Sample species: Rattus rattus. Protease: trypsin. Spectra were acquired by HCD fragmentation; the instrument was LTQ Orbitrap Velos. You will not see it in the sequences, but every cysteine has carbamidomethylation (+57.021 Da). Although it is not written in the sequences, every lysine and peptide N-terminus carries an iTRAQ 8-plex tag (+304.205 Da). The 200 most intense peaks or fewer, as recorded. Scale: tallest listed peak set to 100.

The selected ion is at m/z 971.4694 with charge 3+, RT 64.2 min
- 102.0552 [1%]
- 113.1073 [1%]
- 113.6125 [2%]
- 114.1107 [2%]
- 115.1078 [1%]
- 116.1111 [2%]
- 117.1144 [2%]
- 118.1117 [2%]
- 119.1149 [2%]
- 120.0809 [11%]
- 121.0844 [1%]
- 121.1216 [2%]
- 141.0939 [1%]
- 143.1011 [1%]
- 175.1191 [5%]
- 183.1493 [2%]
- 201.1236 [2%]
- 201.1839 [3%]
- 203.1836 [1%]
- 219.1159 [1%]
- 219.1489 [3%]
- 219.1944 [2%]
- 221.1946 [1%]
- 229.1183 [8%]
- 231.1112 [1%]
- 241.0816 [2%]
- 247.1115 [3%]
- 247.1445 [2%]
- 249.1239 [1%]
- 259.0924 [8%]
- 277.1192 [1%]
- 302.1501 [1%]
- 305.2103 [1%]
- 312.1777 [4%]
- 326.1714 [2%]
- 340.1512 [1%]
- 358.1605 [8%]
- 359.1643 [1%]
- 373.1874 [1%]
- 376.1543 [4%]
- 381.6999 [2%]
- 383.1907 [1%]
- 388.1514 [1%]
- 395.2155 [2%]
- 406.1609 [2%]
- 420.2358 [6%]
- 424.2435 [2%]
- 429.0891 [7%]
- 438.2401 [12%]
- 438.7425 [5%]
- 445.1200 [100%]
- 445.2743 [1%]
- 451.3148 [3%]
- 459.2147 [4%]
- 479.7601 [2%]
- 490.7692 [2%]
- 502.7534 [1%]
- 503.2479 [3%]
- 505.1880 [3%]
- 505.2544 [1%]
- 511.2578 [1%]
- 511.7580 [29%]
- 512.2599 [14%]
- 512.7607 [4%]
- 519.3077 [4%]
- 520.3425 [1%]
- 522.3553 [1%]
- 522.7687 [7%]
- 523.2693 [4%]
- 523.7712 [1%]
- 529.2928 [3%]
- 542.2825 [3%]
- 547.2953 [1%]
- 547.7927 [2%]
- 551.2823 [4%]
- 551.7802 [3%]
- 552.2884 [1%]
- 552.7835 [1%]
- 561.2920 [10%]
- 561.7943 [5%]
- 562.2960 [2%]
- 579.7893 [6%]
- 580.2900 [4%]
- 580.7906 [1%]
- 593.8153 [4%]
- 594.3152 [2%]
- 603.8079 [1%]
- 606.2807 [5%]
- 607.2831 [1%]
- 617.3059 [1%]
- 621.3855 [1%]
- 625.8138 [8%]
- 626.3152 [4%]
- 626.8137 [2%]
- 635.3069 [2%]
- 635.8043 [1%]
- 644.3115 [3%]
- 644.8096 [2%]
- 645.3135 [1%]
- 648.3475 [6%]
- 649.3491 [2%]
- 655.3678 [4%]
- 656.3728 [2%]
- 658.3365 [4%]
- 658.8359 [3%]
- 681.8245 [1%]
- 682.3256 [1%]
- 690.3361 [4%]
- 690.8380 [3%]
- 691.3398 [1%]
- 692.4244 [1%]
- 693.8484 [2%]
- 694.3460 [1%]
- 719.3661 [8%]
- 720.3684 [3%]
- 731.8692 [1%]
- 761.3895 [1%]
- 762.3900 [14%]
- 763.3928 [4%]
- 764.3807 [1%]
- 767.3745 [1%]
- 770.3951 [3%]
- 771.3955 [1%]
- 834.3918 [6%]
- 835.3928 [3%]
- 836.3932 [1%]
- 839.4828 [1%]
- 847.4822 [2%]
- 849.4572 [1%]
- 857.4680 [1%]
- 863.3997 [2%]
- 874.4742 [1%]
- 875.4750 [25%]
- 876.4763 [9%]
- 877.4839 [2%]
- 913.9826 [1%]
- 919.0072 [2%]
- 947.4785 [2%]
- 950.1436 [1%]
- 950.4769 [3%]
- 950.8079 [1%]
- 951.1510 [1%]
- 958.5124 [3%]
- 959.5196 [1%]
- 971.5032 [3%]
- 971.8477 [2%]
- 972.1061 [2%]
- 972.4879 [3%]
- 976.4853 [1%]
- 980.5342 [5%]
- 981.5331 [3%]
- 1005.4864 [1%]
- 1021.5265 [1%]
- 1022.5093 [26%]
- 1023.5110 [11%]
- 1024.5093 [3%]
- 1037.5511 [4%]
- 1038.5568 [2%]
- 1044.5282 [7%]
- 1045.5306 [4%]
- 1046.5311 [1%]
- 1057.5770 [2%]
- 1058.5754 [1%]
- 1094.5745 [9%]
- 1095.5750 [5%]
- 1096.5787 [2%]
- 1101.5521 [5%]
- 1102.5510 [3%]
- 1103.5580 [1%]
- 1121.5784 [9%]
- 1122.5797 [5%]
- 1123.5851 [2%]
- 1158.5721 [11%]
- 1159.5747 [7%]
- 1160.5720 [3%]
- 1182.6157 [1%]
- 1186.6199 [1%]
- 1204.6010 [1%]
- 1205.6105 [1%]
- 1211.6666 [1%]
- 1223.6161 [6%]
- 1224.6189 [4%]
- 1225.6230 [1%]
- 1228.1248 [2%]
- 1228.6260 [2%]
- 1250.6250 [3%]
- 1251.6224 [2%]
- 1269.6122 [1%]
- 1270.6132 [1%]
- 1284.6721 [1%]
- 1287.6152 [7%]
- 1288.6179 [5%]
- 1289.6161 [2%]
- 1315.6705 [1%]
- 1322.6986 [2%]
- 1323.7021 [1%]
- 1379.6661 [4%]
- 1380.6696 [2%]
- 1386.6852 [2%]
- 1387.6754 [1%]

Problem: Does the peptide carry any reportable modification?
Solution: Yes, the peptide carries oxidation on M6 and oxidation on M20.

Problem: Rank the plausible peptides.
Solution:
#1 DVENIM(ox)VEEFVEGGPLDLFM(ox)HR: high, 99%

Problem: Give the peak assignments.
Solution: 1022.5093 is b6; 875.4750 is b5; 762.3900 is b4; 1023.5110 is b6 13C; 1158.5721 is y10; 1121.5784 is b7; 1094.5745 is y10-CH4SO; 876.4763 is b5 13C; 719.3661 is y5; 358.1605 is internal VEE; 1287.6152 is y11; 1044.5282 is y8; 1159.5747 is y10 13C; 522.7687 is y8²⁺; 648.3475 is b3; 420.2358 is b1; 834.3918 is y6; 1223.6161 is y11-CH4SO; 579.7893 is y10²⁺; 606.2807 is y4; 1288.6179 is y11 13C; 175.1191 is y1; 980.5342 is y8-CH4SO; 1095.5750 is y10-CH4SO 13C; 1101.5521 is y9; 1122.5797 is b7 13C; 655.3678 is y5-CH4SO; 312.1777 is y2; 763.3928 is b4 13C; 1045.5306 is y8 13C; 519.3077 is b2; 376.1543 is internal M(ox)VE; 1379.6661 is b9; 459.2147 is y3; 1224.6189 is y11-CH4SO 13C; 523.2693 is y8²⁺ 13C; 1037.5511 is y9-CH4SO; 551.2823 is y9²⁺; 580.2900 is y10²⁺ 13C; 720.3684 is y5 13C; 1024.5093 is b6 13C2; 1250.6250 is b8; 958.5124 is b6-CH4SO; 770.3951 is y6-CH4SO; 644.3115 is y11²⁺; 981.5331 is y8-CH4SO 13C; 1160.5720 is y10 13C2; 551.7802 is y9²⁺ 13C; 835.3928 is y6 13C; 542.2825 is y4-CH4SO; 1102.5510 is y9 13C; 950.4769 is prec-CH4SO³⁺ 13C; 1380.6696 is b9 13C; 117.1144 is reporter; 406.1609 is internal EEF; 326.1714 is internal PLD; 1038.5568 is y9-CH4SO 13C; 116.1111 is reporter; 635.3069 is y11-H2O²⁺; 877.4839 is b5 13C2; 644.8096 is y11²⁺ 13C; 119.1149 is reporter; 847.4822 is a5; 693.8484 is y12²⁺; 1289.6161 is y11 13C2; 1057.5770 is b7-CH4SO; 121.1216 is reporter; 1251.6224 is b8 13C; 1123.5851 is b7 13C2; 1386.6852 is y12; 1322.6986 is y12-CH4SO; 1096.5787 is y10-CH4SO 13C2; 395.2155 is y3-CH4SO; 547.7927 is y10-CH4SO²⁺; 490.7692 is y8-CH4SO²⁺; 656.3728 is y5-CH4SO 13C; 649.3491 is b3 13C; 947.4785 is y7; 114.1107 is reporter; 118.1117 is reporter; 607.2831 is y4 13C; 950.8079 is prec-CH4SO³⁺ 13C2; 1323.7021 is y12-CH4SO 13C; 1387.6754 is y12 13C; 959.5196 is b6-CH4SO 13C; 305.2103 is intact tag; 102.0552 is E immonium; 950.1436 is prec-CH4SO³⁺; 1315.6705 is b9-CH4SO; 383.1907 is internal GPLD; 115.1078 is reporter; 113.1073 is reporter; 635.8043 is y11-H2O²⁺ 13C; 857.4680 is b5-H2O; 552.2884 is y9²⁺ 13C2; 1103.5580 is y9 13C2; 388.1514 is internal EEF-H2O; 1270.6132 is y11-H2O 13C; 694.3460 is y12²⁺ 13C; 359.1643 is internal VEE 13C; 580.7906 is y10²⁺ 13C2; 1058.5754 is b7-CH4SO 13C; 1269.6122 is y11-H2O; 523.7712 is y8²⁺ 13C2; 1046.5311 is y8 13C2; 951.1510 is prec-CH4SO³⁺ 13C3; 1186.6199 is b8-CH4SO; 340.1512 is internal VEE-H2O; 836.3932 is y6 13C2; 771.3955 is y6-CH4SO 13C; 767.3745 is y13²⁺; 1005.4864 is b6-NH3; 1225.6230 is y11-CH4SO 13C2; 552.7835 is y9²⁺ 13C3; 645.3135 is y11²⁺ 13C2

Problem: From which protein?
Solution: Tyrosine-protein kinase (Jak1, A6JRN2, Rattus norvegicus), residues 659 to 680.

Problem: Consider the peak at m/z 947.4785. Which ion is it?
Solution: The peak at m/z 947.4785 is y7: the last 7 residues (LDLFMHR), charge 1+.